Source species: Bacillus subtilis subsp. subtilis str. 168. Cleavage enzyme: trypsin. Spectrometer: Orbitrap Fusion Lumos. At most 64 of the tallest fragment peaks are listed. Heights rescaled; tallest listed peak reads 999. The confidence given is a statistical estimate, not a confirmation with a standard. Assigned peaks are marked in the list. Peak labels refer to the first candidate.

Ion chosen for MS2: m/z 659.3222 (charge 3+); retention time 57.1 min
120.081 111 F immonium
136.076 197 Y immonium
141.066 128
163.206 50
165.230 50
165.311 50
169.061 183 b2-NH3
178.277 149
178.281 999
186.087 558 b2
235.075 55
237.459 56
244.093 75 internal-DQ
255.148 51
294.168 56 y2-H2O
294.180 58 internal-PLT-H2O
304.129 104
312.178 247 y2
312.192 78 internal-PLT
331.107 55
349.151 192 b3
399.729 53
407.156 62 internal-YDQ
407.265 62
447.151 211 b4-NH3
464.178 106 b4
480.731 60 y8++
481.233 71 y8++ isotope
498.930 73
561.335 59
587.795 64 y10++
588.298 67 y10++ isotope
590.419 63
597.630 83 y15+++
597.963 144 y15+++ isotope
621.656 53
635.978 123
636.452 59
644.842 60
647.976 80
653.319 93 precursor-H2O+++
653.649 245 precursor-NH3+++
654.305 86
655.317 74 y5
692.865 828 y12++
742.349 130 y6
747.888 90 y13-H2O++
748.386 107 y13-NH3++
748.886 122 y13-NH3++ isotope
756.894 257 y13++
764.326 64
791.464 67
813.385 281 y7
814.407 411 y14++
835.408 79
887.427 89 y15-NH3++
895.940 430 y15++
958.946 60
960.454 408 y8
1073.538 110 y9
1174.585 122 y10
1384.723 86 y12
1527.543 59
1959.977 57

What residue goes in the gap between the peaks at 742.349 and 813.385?
A difference of 71.036 is observed; it matches alanine (A), residue mass 71.037.

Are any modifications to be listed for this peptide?
No, none.

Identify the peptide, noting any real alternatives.
ANYDQPLTIFASDIDHR (prob. 99%)